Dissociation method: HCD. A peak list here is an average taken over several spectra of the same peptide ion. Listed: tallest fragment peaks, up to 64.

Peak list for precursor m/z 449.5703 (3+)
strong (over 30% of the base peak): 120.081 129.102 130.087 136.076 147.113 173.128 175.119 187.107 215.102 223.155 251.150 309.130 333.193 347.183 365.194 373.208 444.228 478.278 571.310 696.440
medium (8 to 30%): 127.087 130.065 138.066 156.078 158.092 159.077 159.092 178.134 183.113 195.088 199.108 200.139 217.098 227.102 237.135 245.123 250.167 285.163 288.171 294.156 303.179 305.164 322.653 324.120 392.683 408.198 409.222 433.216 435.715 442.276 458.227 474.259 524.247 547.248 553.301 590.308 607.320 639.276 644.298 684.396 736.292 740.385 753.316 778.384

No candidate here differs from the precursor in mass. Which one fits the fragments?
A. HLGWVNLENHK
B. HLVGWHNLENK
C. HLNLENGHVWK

Best fit: C
Matched b and y ion counts: 2 for A, 2 for B and 10 for C.

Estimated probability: 99%
Identified fragments:
- 251.150: b2
- 129.102: y1-H2O
- 347.183: b3-H2O
- 223.155: a2
- 365.194: b3
- 147.113: y1
- 130.087: y1-NH3
- 478.278: b4
- 333.193: y2
- 309.130: NGH internal
- 159.092: imm W
- 778.384: b7
- 408.198: NGHV internal
- 294.156: GHV internal
- 458.227: b8²⁺
- 607.320: b5
- 740.385: y6
- 285.163: y4²⁺
- 305.164: y5-NH3²⁺